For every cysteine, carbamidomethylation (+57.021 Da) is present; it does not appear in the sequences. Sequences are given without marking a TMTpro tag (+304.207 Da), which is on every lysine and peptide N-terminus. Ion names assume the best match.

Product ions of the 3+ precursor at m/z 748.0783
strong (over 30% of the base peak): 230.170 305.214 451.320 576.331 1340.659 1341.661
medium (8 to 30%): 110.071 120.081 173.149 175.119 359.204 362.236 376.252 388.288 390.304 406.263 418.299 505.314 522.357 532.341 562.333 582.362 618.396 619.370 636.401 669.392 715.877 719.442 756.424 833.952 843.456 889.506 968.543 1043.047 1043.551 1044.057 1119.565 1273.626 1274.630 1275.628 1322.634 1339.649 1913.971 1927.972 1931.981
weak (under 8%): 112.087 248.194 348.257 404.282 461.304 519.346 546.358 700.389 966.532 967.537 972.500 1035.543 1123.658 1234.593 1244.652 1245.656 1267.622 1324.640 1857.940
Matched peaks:
* 451.320 = y1
* 305.214 = tag ion
* 576.331 = b3
* 562.333 = b5²⁺
* 120.081 = immonium F
* 362.236 = b1
* 843.456 = y5
* 1119.565 = y7
* 582.362 = y2
* 669.392 = y3
* 756.424 = y4
* 833.952 = y9²⁺
* 461.304 = b2
* 1234.593 = y8
* 700.389 = b7²⁺
* 1123.658 = b5
* 972.500 = y6
Interpretation: GVDKDFESSSMK
ID confidence: 99%
Elemental formula: C79[13C]21H163N17[15N]6O31S; Monoisotopic mass: 2241.2133 Da; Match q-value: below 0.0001; Neutral mass: 2241.213 Da; Order not shown by the fragments: none

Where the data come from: The sample originates from Homo sapiens. For digestion, trypsin was used. Recorded with HCD fragmentation (instrument: Orbitrap Exploris 480).